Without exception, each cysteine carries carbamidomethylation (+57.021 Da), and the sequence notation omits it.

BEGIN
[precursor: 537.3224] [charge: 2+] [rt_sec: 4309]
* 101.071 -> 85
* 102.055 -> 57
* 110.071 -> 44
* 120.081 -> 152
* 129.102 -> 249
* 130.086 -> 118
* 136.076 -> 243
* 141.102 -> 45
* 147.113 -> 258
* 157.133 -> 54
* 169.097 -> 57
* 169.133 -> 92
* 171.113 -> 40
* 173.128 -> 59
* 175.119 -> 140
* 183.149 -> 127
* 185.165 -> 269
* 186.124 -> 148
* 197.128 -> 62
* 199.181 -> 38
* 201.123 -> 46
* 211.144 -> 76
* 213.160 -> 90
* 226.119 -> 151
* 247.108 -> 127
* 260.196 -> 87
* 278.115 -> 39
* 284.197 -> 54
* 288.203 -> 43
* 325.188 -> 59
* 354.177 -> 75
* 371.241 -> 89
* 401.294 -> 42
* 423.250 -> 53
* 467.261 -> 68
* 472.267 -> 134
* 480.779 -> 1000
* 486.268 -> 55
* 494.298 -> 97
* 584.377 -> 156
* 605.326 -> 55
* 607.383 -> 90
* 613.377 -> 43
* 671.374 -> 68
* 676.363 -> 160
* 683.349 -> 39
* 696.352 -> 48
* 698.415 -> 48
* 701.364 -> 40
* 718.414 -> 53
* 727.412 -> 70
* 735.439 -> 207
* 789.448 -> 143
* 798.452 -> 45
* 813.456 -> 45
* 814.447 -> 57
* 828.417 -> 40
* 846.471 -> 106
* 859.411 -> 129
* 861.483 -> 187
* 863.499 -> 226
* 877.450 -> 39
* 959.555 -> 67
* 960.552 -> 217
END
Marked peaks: y1 at 147.113, y2 at 260.196, y4 at 494.298, y5 at 607.383, y6 at 735.439, y7 at 863.499, y8 at 960.552, y8^2 at 480.779, b2 at 211.144, b4 at 467.261, b7 at 814.447, y1-18 at 129.102, y1-17 at 130.086, y6-17 at 718.414, y7-17 at 846.471, y7-18^2 at 423.250, y8-17^2 at 472.267, a2 at 183.149, internal IS-28 at 173.128, internal IS at 201.123, internal PQ at 226.119, internal PQQ at 354.177, internal PQQISF at 701.364, Imm-Q at 101.071, Imm-F at 120.081
Candidates, best first:
1) LPQQISFLK [99%]
Mods: none
Formula: C51H84N12O13
Theoretical neutral mass: 1072.6281 Da
Precursor error: +2.0 ppm
Matched intensity: 54%
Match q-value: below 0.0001
Neutral mass: 1072.630 Da
Order not shown by the fragments: S6-F7
Likely interfering peptide: KGEVGSILNEVDPVR [z=3] - y1 at 175.119, b2 at 186.124, y3 at 371.241, y4 at 486.268, b7 at 671.374, y7 at 828.417

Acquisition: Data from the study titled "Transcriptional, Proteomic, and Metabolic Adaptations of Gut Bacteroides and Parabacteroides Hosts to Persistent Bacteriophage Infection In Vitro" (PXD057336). Digestion protease: trypsin. Note that the data were acquired on Orbitrap Exploris 480 with HCD fragmentation.